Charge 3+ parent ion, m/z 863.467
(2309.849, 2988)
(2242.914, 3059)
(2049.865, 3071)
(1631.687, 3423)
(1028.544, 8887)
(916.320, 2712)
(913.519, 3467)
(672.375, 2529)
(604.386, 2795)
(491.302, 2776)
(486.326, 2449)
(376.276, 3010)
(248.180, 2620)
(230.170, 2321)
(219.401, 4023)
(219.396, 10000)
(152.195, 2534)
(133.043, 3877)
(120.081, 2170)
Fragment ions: y1+ (376.276), y2+ (491.302), y3+ (604.386), b4+ (672.375), b6+ (913.519), b7+ (1028.544), C(cam) immonium (133.043), cleaved tag (230.170)
Peptide: [TMT6plex]-IEAELQDIC[Carbamidomethyl]NDVLELLDK[TMT6plex] - fairly confident, 90%
Modifications: a TMT 6/10/11-plex tag on the N-terminus, carbamidomethylation on C9 and a TMT 6/10/11-plex tag on K18
Explained intensity: 43%
Backbone bonds with an ion: 6 of 17
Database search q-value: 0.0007
Source protein: 14-3-3 protein beta/alpha (YWHAB, P31946)
Position in protein: 88-105
Organism: Homo sapiens
Stretches of unproven order: I1-E4, L5-Q6, I8-L15

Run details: Biological source: Homo sapiens. Urea lysis, DTT/iodoacetamide, trypsin digestion, C18 desalting, TMT6/TMT10 (or TMT5) labelling; phosphotyrosine immunoprecipitation plus Fe-NTA spin column enrichment (supernatant kept); nanoLC on Agilent 1200 with Q Exactive/HF data-dependent acquisition. Cleavage enzyme: trypsin. Acquired with HCD fragmentation.